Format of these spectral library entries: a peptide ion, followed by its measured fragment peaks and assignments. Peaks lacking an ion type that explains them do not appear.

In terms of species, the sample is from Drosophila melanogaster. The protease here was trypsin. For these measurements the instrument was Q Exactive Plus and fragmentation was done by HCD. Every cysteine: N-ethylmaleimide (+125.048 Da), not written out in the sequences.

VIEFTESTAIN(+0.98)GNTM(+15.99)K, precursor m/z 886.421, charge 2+
129.102 0.21 y1-H2O+
130.086 0.13 y1-NH3+
147.113 0.19 y1+
185.165 0.88 a2+
213.160 0.64 b2+
249.124 0.15 internal FT
342.202 0.61 b3+
395.196 0.14 y3+
566.262 0.25 y5+
617.289 0.27 y6-CH4SO+
681.288 1.00 y6+
730.373 0.14 y7-CH4SO+
794.372 0.57 y7+
865.406 0.37 y8+
966.455 0.21 y9+
989.491 0.14 y10-CH4SO+
1053.488 0.52 y10+
1182.527 0.35 y11+
1283.579 0.37 y12+
1430.651 0.22 y13+
1559.695 0.15 y14+
1560.697 0.17 y14+ isotope
Probability: 98%

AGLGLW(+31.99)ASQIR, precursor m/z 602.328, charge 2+
84.045 0.14 imm Q-NH3
86.097 1.00 imm L/I
101.071 0.14 a2+
129.066 0.05 b2+
175.119 0.23 y1+
242.150 0.05 b3+
271.176 0.05 y2-NH3+
288.203 0.06 y2+
299.171 0.06 b4+
503.294 0.07 y4+
574.331 0.14 y5+
792.400 0.18 y6+
905.485 0.06 y7+
962.505 0.21 y8+
Probability: 90%